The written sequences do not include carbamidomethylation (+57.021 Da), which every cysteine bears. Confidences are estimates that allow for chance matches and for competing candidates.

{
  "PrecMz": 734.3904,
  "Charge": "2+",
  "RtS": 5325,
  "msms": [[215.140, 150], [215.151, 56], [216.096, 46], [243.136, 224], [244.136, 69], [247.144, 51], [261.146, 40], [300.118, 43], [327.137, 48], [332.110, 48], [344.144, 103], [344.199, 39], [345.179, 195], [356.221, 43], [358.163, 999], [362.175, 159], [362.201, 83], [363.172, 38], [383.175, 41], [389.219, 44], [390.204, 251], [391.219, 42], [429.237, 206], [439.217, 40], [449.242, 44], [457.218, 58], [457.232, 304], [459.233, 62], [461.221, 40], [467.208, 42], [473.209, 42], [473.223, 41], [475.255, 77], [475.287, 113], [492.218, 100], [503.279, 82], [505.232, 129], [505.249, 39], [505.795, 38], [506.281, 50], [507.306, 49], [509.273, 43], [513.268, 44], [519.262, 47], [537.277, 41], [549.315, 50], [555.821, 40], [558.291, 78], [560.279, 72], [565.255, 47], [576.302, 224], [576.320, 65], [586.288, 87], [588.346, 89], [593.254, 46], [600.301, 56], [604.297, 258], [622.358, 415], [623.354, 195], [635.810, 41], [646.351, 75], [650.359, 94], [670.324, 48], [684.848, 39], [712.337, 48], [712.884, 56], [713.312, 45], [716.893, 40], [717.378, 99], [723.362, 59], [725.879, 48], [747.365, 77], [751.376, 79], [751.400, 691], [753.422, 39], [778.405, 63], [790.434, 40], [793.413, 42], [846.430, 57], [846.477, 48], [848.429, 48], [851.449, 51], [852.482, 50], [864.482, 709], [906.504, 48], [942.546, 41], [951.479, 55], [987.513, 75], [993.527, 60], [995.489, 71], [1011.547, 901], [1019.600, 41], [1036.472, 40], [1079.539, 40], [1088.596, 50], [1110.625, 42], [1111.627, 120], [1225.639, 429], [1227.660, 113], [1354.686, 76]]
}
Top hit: unassigned
Observed mass: 1466.766 Da

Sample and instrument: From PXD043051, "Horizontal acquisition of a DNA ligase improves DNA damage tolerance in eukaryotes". Species sampled: Adineta vaga. Soluble protein extraction by Dounce lysis, dialysis, FASP tryptic digestion, nanoUHPLC (C18 25 cm) on timsTOF Pro (Bruker) nanoLC-MS/MS. The digest was prepared with trypsin. Mass spectrometer: timsTOF Pro.